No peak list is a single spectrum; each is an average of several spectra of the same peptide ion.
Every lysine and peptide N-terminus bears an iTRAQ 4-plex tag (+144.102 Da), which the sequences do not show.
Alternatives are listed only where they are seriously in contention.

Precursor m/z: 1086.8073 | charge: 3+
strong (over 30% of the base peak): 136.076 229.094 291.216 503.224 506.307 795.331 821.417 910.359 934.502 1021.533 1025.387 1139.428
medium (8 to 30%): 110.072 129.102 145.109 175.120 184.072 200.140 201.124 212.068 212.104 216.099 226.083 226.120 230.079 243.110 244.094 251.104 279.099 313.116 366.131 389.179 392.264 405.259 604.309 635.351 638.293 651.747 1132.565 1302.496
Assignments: 291.216 (y1 +K); 392.264 (y2 +T); 506.307 (y3 +N); 635.351 (y4 +E); 821.417 (y6 +GE); 934.502 (y7 +L); 1021.533 (y8 +S); 389.179 (b2 +ED); 503.224 (b3 +N); 795.331 (b5 +YE); 910.359 (b6 +D); 1025.387 (b7 +D); 1139.428 (b8 +N); 1302.496 (b9 +Y); 1132.565 (y9-NH3); 201.124 (internal SL); 216.099 (internal TN); 226.083 (internal EN-H2O); 229.094 (internal NN); 230.079 (internal DN); 243.110 (internal NQ); 244.094 (internal EN); 251.104 (internal YS); 279.099 (internal YD); 366.131 (internal SYD); 136.076 (imm(Y)); 145.109 (tag ion)
Assignment: EDNYEDDNYSYDITNNQSLGEENTK
Conf.: 99%
PTMs: only the fixed ones
Chemical formula: C130[13C]6H200N34[15N]2O57
Order not fixed by the main ion series: E1-D2, Y4-E5, S10-Q17, G20-E21

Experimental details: Sample species: Plasmodium falciparum. Which fragmentation method? HCD.